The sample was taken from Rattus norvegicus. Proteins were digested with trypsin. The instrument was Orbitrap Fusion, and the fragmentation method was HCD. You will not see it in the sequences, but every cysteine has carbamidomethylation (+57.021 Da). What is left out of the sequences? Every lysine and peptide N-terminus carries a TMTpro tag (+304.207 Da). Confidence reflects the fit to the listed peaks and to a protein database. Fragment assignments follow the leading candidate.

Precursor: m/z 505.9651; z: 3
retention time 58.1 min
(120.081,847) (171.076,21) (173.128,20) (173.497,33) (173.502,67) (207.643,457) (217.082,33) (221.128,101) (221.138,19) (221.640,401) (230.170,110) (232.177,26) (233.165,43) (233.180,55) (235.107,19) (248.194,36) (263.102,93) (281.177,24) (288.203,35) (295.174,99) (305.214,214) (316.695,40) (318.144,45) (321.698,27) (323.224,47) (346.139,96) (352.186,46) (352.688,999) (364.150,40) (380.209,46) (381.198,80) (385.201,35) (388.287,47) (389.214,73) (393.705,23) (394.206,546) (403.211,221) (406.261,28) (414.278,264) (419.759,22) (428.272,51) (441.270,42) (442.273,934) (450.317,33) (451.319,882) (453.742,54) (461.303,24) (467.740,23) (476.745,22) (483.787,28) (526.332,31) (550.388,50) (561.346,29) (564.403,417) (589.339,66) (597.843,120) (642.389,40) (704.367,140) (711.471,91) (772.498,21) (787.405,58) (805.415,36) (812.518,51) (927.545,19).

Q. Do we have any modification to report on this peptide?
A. Nope.

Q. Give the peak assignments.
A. y1 451.319; y2 564.403; y3 711.471; y4 812.518; y5 927.545; b1 442.273; b1 2+ 221.640; b2 589.339; b2 2+ 295.174; b3 704.367; b3 2+ 352.688; b4 805.415; b4 2+ 403.211; b5 2+ 476.745; b4-H2O 787.405; b4-H2O 2+ 394.206; b5-H2O 2+ 467.740; a1 414.278; a2 561.346; int DT 217.082; int FD-CO 235.107; int FD 263.102; int FDT-H2O 346.139; int FDT 364.150; imm(F) 120.081; intact tag 305.214

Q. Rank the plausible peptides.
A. HFDTFLK
Confidence in the match: very strong